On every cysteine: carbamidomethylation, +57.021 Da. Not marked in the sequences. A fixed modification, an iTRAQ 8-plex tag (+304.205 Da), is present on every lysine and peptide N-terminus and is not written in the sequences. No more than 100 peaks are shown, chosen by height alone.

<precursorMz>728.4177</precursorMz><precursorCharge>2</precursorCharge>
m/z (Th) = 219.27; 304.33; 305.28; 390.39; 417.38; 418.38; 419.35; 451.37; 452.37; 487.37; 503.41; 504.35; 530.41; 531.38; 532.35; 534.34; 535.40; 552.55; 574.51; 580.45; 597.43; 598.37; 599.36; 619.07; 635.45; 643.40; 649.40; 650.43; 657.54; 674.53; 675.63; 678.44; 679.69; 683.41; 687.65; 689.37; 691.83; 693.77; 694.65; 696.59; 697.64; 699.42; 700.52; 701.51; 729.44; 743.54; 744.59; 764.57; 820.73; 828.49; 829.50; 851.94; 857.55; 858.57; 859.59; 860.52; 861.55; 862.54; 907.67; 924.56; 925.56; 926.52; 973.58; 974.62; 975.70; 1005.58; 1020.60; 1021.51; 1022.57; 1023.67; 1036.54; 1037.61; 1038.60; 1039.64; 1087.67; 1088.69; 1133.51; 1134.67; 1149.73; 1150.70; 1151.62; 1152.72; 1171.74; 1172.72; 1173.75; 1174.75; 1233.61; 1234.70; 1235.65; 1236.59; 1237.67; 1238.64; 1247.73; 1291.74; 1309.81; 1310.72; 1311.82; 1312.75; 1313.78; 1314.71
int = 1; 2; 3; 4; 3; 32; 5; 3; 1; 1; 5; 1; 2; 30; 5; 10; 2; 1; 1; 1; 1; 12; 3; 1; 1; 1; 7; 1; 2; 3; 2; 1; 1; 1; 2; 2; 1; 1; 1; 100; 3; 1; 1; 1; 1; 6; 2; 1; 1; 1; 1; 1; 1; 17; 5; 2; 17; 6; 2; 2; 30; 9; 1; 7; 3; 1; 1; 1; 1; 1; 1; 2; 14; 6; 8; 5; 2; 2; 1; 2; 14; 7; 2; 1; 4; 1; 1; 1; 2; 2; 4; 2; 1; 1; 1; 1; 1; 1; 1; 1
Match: LLPDDM(ox)K
Estimated probability: 98%
Theoretical neutral mass: 1454.8264 Da; Share of listed intensity explained: 40%; Protein: Long-chain-fatty-acid--CoA ligase 5 (Acsl5, O88813); Protein positions: 335-341; Order taken from the database: P3-D4
Peak assignments: b1 (418.38) | y5 (925.56) | b2 (531.38) | b5 (858.57) | y6 (1038.60) | y2 (598.37) | y5 M+1 (926.52) | b4 (743.54) | y6 M+1 (1039.64) | b5 M+1 (859.59) | b2 M+1 (532.35) | a2 (503.41) | b1 M+1 (419.35) | a1 (390.39) | y1 (451.37) | y2 M+1 (599.36) | b4 M+1 (744.59) | y1 M+1 (452.37)

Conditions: Material from Rattus rattus was analysed. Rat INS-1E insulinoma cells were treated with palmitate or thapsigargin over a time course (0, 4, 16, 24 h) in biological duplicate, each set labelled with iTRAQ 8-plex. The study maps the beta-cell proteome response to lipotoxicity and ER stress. The sample: material: INS-1E insulinoma cells; strain: INS-1E. Protease for the digest: trypsin. Data were collected with CID fragmentation on LTQ Orbitrap Velos. Fragment masses are of low resolution, good to about 0.5 m/z.